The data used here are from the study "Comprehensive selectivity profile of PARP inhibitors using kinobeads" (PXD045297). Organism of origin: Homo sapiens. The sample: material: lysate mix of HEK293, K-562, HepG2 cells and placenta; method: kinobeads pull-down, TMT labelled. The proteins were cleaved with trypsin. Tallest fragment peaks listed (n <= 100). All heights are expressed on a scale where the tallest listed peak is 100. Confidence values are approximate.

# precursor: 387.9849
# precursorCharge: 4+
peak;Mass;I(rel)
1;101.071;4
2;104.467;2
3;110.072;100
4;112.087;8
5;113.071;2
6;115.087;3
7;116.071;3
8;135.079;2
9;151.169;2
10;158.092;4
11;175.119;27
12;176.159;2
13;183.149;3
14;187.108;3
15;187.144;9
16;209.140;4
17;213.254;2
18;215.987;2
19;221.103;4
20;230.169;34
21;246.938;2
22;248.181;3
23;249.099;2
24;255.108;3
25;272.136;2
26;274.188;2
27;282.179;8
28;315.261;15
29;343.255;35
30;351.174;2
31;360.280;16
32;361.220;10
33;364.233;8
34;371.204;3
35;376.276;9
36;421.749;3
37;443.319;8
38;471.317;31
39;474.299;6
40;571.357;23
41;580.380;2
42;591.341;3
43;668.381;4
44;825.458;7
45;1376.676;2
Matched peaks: 101.07 = Q immonium, 110.07 = H immonium, 112.09 = R-NH3 immonium, 158.09 = y1-NH3+, 175.12 = y1+, 187.11 = internal SV, 230.17 = whole tag, 272.14 = internal DR, 274.19 = y2+, 315.26 = a1+, 343.26 = b1+, 361.22 = y3+, 364.23 = y6++, 371.20 = internal VDR, 421.75 = y7++, 443.32 = a2+, 471.32 = b2+, 474.30 = y4+, 571.36 = y5+, 580.38 = a3+, 591.34 = b3-NH3+, 825.46 = y7-NH3+
Sequence: (tmt)-LQHVDRPLSVR (secure, 99%)
Formula: C65[13C]4H118N21[15N]O18 | Precursor error: +0.4 ppm | Matched intensity: 79% | Source protein: Platelet-derived growth factor receptor beta (PDGFRB, P09619) | Position in protein: 497-507 | Protein's organism: Homo sapiens | Residues the ladder does not order: H3-V4